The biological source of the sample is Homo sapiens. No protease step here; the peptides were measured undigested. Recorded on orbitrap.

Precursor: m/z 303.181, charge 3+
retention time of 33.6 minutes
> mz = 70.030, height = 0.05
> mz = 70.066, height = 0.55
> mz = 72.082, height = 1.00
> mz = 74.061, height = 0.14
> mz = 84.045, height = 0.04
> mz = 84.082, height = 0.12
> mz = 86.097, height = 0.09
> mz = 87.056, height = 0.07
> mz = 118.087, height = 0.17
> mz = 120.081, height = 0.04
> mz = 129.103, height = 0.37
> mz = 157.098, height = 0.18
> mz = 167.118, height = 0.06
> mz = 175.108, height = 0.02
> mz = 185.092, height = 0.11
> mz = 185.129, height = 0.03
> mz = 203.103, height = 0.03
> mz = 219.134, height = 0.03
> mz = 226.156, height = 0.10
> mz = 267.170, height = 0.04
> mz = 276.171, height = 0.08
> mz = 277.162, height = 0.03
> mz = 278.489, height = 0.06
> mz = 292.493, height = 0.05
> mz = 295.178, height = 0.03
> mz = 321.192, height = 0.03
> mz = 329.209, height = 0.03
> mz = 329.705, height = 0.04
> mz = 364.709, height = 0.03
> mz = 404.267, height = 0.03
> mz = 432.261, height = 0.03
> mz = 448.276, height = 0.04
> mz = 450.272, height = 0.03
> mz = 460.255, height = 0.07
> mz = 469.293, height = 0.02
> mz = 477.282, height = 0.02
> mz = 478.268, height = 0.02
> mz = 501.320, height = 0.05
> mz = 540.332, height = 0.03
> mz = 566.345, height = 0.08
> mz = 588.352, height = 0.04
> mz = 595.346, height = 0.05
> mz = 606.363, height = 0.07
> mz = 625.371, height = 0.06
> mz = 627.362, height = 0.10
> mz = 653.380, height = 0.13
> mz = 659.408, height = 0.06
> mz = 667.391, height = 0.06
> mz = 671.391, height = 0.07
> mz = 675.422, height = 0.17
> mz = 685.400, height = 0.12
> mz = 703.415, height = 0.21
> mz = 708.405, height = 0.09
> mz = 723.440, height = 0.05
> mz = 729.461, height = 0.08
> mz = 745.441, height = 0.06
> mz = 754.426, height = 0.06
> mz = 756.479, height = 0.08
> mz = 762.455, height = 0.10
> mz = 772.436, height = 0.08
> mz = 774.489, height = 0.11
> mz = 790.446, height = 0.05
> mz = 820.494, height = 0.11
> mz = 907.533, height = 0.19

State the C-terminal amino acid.
Residue: valine (V).

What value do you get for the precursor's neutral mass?
Subtract 1.00728 from the m/z and multiply the result by 3: 906.521 Da.

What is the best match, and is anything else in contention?
SPKFKTTV [secure]

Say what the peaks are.
72.08 is imm V; 70.07 is imm P; 703.42 is int PKFKTT; 157.10 is b3 2+; 118.09 is y1; 74.06 is imm T; 84.08 is imm K-NH3; 185.09 is b2; 820.49 is y7; 762.46 is a7; 226.16 is int PK; 772.44 is b7-H2O; 276.17 is int KF; 671.39 is b6-H2O; 460.26 is b4; 595.35 is y5; 790.45 is b7; 723.44 is y6; 501.32 is int PKFK; 588.35 is b5; 120.08 is imm F; 448.28 is y4; 432.26 is a4; 203.10 is int TT; 295.18 is b3-H2O; 219.13 is y2; 404.27 is int KFK; 478.27 is int FKTT; 175.11 is int TT-CO

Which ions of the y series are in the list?
y1, y2, y4, y5, y6 and y7.

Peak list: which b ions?
b2, b3, b4, b5 and b7.

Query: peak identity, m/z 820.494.
The peak at m/z 820.494 is the ion y7, which here means the last 7 residues (PKFKTTV), charge 1+.